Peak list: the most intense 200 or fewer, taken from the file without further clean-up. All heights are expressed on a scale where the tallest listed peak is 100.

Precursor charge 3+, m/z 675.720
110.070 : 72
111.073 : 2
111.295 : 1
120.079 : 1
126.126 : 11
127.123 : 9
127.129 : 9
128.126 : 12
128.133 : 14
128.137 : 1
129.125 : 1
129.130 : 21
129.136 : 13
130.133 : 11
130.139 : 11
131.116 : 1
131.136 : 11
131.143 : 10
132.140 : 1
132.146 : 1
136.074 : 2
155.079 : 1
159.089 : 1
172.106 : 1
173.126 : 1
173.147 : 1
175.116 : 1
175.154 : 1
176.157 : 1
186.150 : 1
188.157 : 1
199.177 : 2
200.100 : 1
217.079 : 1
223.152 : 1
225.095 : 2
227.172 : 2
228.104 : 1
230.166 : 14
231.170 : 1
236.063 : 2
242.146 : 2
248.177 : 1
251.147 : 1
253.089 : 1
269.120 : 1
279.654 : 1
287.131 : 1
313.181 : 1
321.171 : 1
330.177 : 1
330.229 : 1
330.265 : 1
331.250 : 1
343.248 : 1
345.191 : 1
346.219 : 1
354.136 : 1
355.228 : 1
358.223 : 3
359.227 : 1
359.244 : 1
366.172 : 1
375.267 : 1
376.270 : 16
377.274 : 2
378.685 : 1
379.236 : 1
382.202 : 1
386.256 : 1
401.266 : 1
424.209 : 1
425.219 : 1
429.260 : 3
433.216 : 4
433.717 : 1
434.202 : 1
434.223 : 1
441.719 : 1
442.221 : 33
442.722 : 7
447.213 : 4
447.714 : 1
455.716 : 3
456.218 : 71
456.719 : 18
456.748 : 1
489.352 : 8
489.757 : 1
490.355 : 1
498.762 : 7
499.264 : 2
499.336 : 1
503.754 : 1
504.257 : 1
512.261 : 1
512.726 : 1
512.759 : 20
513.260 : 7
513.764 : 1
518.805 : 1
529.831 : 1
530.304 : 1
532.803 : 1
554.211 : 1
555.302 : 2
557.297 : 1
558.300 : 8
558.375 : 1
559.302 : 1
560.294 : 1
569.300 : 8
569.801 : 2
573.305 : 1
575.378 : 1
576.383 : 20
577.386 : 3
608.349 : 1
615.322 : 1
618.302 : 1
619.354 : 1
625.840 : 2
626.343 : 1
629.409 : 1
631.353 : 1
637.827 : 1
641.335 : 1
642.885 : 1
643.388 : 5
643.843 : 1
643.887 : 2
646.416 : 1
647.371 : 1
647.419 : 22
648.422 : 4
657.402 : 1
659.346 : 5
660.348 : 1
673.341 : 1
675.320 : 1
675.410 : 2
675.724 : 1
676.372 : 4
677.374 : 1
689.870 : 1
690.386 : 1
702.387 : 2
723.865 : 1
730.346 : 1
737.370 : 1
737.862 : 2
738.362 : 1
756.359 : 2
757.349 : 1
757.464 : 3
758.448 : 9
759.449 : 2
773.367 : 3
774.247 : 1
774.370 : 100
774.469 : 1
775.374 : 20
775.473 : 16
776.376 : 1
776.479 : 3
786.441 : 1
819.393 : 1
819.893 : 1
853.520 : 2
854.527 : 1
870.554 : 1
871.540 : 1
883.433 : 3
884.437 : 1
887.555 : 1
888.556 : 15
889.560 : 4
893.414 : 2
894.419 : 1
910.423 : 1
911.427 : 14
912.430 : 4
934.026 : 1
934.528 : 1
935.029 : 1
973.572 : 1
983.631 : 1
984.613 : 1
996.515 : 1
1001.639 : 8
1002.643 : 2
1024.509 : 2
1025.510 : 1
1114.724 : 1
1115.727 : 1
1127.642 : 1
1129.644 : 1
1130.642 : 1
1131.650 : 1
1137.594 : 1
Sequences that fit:
#1 [TMT6plex]-QAETDHLLLQASLK[TMT6plex] | firm
Modified residues: a TMT 6/10/11-plex tag on the N-terminus and a TMT 6/10/11-plex tag on K14; Calculated mass: 2024.1672 Da; Matched intensity: 84%; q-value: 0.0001; From protein: GRIP and coiled-coil domain-containing protein 2 (Gcc2, Q8CHG3); Position in protein: 1229-1242; Organism: Mus musculus; Order not fixed by the main ion series: none
Peak annotations:
m/z 110.070: imm H
m/z 111.073: imm H isotope
m/z 126.126: reporter
m/z 127.123: reporter
m/z 127.129: reporter
m/z 128.126: reporter
m/z 128.133: reporter
m/z 128.137: reporter
m/z 129.125: reporter
m/z 129.130: reporter
m/z 129.136: reporter
m/z 130.133: reporter
m/z 130.139: reporter
m/z 131.136: reporter
m/z 131.143: reporter
m/z 132.140: reporter isotope
m/z 132.146: reporter isotope
m/z 172.106: int(QA-28)
m/z 199.177: int(LL-28)
m/z 200.100: int(QA)
m/z 217.079: int(TD)
m/z 223.152: int(HL-28)
m/z 225.095: int(DH-28)
m/z 227.172: int(LL)
m/z 230.166: intact tag
m/z 231.170: intact tag isotope
m/z 242.146: int(LQ)
m/z 251.147: int(HL)
m/z 253.089: int(DH)
m/z 269.120: int(QAS-18)
m/z 287.131: int(QAS)
m/z 313.181: int(LQA)
m/z 330.229: a1
m/z 354.136: int(TDH)
m/z 355.228: int(LLQ)
m/z 358.223: b1
m/z 359.227: b1 isotope
m/z 359.244: y1-17
m/z 366.172: int(DHL)
m/z 376.270: y1
m/z 377.274: y1 isotope
m/z 379.236: y5-18^2+
m/z 401.266: a2
m/z 429.260: b2
m/z 447.213: b6-18^2+
m/z 447.714: b6-18^2+ isotope
m/z 456.218: b6^2+
m/z 456.719: b6^2+ isotope
m/z 489.352: y2
m/z 490.355: y2 isotope
m/z 503.754: b7-18^2+
m/z 504.257: b7-18^2+ isotope
m/z 512.759: b7^2+
m/z 513.260: b7^2+ isotope
m/z 513.764: b7^2+ 2nd isotope
m/z 530.304: a3
m/z 558.300: b3
m/z 558.375: y3-18
m/z 559.302: b3 isotope
m/z 560.294: b8-18^2+
m/z 569.300: b8^2+
m/z 569.801: b8^2+ isotope
m/z 576.383: y3
m/z 577.386: y3 isotope
m/z 625.840: b9^2+
m/z 626.343: b9^2+ isotope
m/z 629.409: y4-18
m/z 631.353: a4
m/z 641.335: b4-18
m/z 647.419: y4
m/z 648.422: y4 isotope
m/z 659.346: b4
m/z 660.348: b4 isotope
m/z 675.724: p^3+
m/z 689.870: b10^2+
m/z 756.359: b5-18
m/z 757.349: b5-17
m/z 757.464: y5-18
m/z 758.448: y5-17
m/z 759.449: y5-17 isotope
m/z 774.370: b5
m/z 775.374: b5 isotope
m/z 775.473: y5
m/z 776.376: b5 2nd isotope
m/z 776.479: y5 isotope
m/z 870.554: y6-18
m/z 871.540: y6-17
m/z 883.433: a6
m/z 884.437: a6 isotope
m/z 888.556: y6
m/z 889.560: y6 isotope
m/z 893.414: b6-18
m/z 894.419: b6-18 isotope
m/z 911.427: b6
m/z 912.430: b6 isotope
m/z 983.631: y7-18
m/z 984.613: y7-17
m/z 996.515: a7
m/z 1001.639: y7
m/z 1002.643: y7 isotope
m/z 1024.509: b7
m/z 1025.510: b7 isotope
m/z 1114.724: y8
m/z 1115.727: y8 isotope
m/z 1137.594: b8

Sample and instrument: The sample is from Mus musculus. Conditions of this sample: run type: fraction series; material: striatum; mixed conditions: vehicle + L-dopa and sitagliptin + L-dopa; fraction: fraction 01. The peptides come from proteins digested with trypsin. Run on Orbitrap Exploris 240, fragmented with HCD.